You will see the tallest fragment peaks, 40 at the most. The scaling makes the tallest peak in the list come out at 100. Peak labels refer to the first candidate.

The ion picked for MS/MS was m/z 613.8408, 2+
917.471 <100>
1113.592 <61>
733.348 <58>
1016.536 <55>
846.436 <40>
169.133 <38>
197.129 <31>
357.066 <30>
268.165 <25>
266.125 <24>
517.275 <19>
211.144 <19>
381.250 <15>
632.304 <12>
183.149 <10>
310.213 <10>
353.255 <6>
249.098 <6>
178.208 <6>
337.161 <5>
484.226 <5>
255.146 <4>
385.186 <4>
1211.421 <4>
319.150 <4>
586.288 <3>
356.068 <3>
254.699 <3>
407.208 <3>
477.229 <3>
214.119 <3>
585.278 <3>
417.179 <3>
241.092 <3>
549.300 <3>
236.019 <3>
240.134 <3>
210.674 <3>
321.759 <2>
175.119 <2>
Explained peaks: [(175.119, "y1"), (517.275, "y5"), (632.304, "y6"), (733.348, "y7"), (846.436, "y8"), (917.471, "y9"), (1016.536, "y10"), (1113.592, "y11"), (211.144, "b2"), (310.213, "b3"), (381.250, "b4"), (255.146, "y2-NH3"), (183.149, "a2"), (353.255, "a4"), (169.133, "int(PV-CO)"), (197.129, "int(PV)"), (268.165, "int(PVA)")]
Best hit: IPVAITDSGTPR
Chance of being right: 99%
Calculated monoisotopic mass: 1225.6667 Da
Share of listed intensity explained: 80%
Bonds covered: 8 of 11
Measured neutral mass: 1225.667 Da
Residues whose order the peaks leave open: S8-P11

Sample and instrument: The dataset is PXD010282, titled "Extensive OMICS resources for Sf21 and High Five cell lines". Species in the dataset: Spodoptera frugiperda and Trichoplusia ni. Proteins were cut into peptides with trypsin. These are deconvoluted peaks, so an ion of higher charge, the precursor included, can appear at its 1+ m/z.